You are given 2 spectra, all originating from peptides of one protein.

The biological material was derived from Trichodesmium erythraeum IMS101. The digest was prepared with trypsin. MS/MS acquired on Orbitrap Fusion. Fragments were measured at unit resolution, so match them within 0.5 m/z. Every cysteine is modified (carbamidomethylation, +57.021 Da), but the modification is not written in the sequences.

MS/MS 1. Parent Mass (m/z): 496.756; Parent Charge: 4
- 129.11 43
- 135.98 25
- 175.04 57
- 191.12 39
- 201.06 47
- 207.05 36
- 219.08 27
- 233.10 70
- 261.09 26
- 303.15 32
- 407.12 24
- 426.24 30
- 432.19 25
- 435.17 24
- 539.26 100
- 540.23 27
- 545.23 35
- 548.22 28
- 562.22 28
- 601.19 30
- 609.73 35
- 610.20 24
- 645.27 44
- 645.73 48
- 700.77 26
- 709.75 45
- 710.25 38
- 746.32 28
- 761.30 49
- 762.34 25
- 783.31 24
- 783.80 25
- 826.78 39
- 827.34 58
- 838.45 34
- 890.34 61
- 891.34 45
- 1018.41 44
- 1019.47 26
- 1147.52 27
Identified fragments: y1 at 175.04, y2 at 303.15, y3 at 432.19, y4 at 545.23, y6 at 761.30, y7 at 890.34, y8 at 1018.41, y9 at 1147.52, y10^2 at 609.73, y10^3 at 407.12, y11^2 at 645.73, y12^2 at 709.75, y13^2 at 783.80, y14^2 at 827.34, b2 at 261.09, y12-H2O^2 at 700.77, a2 at 233.10, b5-H2O or b10^2 at 548.22, y6 M+1 at 762.34, y7 M+1 at 891.34, y8 M+1 at 1019.47
Peptide candidates:
1. IFASFEAAEKETDLEKR, near certain

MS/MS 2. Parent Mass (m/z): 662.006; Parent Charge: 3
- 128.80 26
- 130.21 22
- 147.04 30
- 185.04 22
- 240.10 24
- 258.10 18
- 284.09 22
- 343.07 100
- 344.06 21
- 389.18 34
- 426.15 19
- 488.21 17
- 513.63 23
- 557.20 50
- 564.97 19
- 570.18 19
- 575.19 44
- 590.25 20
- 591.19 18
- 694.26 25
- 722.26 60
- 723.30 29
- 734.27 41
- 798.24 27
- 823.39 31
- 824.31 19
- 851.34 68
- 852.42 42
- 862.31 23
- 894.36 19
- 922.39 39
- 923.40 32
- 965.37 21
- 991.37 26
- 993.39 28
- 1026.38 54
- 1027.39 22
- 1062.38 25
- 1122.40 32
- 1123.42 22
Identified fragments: y1 at 147.04, y6 at 734.27, y7 at 862.31, y8 at 991.37, y9 at 1062.38, b4 at 488.21, b5 at 575.19, b6 at 722.26, b7 at 851.34, b7^2 at 426.15, b8 at 922.39, b9 at 993.39, b10 at 1122.40, b14^2 at 798.24, b15^3 at 570.18, y2-H2O at 258.10, b5-H2O at 557.20, a6 at 694.26, y3 or a3 at 389.18, b6 M+1 at 723.30, b7 M+1 at 852.42, b10 M+1 at 1123.42
Peptide candidates:
1. RIFASFEAAEKETDLEK, near certain

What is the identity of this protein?
NADH:ubiquinone reductase (non-electrogenic) (Tery_2062, Q113M1).

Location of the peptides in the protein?
RIFASFEAAEKETDLEK (146-162), IFASFEAAEKETDLEKR (147-163).

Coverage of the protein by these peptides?
18 of 457 residues; coverage 4%.